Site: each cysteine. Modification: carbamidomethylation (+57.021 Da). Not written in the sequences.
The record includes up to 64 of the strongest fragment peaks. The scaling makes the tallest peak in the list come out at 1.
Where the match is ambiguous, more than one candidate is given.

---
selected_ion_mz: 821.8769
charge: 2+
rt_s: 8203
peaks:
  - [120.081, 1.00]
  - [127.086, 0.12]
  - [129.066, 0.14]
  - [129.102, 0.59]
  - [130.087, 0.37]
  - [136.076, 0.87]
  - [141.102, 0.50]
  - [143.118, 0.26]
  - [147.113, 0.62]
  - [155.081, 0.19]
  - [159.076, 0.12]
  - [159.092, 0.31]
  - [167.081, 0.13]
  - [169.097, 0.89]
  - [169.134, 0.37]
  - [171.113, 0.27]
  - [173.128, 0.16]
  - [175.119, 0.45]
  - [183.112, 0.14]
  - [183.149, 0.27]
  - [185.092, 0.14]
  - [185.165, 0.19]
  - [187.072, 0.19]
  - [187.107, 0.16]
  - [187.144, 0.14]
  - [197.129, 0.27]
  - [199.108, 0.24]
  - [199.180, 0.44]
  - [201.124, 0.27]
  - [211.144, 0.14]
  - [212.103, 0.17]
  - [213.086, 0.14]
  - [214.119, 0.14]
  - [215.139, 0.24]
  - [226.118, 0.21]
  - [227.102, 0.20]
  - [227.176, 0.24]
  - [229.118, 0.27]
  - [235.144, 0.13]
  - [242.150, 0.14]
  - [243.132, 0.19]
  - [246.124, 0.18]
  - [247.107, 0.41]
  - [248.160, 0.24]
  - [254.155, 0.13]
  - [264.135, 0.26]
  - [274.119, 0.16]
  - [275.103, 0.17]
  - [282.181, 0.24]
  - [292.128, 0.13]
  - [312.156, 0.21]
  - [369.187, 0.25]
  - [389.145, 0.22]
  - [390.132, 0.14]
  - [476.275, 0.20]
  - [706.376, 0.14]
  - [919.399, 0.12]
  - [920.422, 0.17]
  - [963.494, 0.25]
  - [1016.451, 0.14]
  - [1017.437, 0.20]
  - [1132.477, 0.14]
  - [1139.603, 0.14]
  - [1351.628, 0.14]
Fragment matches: immonium Y 136.076; y1 147.113; y1-H2O 129.102; y1-NH3 130.087; immonium W 159.092; a2 264.135; y9 963.494; y2 248.160; b3-H2O 389.145; y4 476.275; b2-NH3 275.103; b2-H2O 274.119; y6 706.376; y12 1351.628; b3-NH3 390.132; b2 292.128
Leading candidate: QYDSWDAAMVDLTK (confidence 0.90)
Modifications: none; Chemical formula: C72H107N17O25S; Calculated mass: 1641.7345 Da; Precursor error: +2.9 ppm; Explained intensity: 29%; Bonds covered: 6 of 13

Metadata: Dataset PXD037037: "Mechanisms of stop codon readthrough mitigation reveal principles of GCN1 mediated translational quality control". The study's record names Caenorhabditis elegans and Homo sapiens. Proteolysis was carried out with trypsin. Mass spectrometer: Q Exactive HF. Fragmentation method: HCD.